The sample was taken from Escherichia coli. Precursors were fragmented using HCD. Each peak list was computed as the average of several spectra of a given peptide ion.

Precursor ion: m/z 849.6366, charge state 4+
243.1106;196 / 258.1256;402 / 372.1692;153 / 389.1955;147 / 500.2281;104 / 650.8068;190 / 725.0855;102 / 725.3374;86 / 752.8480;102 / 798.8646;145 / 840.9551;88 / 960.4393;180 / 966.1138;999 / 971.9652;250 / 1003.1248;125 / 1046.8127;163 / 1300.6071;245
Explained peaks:
  243.1106 int. NQ
  258.1256 b2
  372.1692 b3
  500.2281 b4
  650.8068 y14++
  966.1138 y29+++
  971.9652 y20++
  1046.8127 y31+++
  1300.6071 y14
Peptide call: AWNQPGNNGQDRDPWGSSKPGGNSEGNGNKGGR
How sure: about even, 60%